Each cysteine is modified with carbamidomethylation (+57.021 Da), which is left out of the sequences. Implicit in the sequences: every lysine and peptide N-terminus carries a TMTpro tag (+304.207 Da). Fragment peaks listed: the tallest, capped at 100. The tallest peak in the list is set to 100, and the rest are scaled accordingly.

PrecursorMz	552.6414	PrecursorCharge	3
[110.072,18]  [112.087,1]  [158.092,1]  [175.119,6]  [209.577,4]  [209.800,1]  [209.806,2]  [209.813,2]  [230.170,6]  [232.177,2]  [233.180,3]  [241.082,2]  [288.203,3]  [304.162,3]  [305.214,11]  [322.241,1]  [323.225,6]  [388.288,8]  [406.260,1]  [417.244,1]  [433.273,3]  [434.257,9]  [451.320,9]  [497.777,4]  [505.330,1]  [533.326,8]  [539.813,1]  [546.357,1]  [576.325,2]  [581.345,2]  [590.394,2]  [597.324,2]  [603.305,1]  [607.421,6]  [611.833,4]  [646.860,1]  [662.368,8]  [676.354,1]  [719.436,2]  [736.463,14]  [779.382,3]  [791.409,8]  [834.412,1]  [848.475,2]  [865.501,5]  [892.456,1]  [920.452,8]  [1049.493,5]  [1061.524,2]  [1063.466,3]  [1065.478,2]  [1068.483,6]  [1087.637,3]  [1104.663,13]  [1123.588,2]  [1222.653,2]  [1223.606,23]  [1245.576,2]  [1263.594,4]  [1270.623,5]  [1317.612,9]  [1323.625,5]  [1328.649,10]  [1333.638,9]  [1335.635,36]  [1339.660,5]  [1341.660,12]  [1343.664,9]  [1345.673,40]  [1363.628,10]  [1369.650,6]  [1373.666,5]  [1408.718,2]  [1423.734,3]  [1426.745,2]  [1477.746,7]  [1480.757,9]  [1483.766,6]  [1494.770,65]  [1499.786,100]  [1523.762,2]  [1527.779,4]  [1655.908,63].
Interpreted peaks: 1655.908 is precursor, 736.463 is y3, 305.214 is cleaved tag, 434.257 is b1, 451.320 is y1, 662.368 is b3, 533.326 is b2, 920.452 is b5, 791.409 is b4, 607.421 is y2, 1049.493 is b6, 865.501 is y4, 497.777 is y5^2+, 611.833 is y7^2+, 590.394 is y2-17, 719.436 is y3-17, 848.475 is y4-17, 1222.653 is y7, 1123.588 is y6, 112.087 is imm(R-17), 505.330 is a2, 892.456 is a5, 406.260 is a1, 603.305 is b7^2+
Best candidate: EVEEEERK
Chance of being right: 90%
Mods: only the fixed ones
Theoretical neutral mass: 1654.9023 Da
Backbone bonds with an ion: 7 of 7
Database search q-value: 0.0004
Protein match: LIM and calponin homology domains-containing protein 1 (LOC103057154, A0A9F5J1J5)
Species: Python bivittatus

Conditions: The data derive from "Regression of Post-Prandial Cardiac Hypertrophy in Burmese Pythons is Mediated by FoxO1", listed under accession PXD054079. Derived from Python bivittatus. The study asks how post-prandial cardiac hypertrophy in Burmese pythons regresses during fasting after a meal. Python ventricular tissue from several feeding timepoints (2 pythons per timepoint, 2 preparations per ventricle) was profiled by TMT-based proteomics alongside transcriptomics, and FoxO1 function was tested in cultured cardiomyocytes treated with post-fed python plasma. Recorded for this sample: material: heart ventricle tissue; mixed: pooled feeding timepoints (TMT multiplex). Protein cleavage by trypsin. Spectrometer: Q Exactive HF-X. Multiply charged fragments may be listed at their singly charged m/z, since the data were charge-deconvoluted.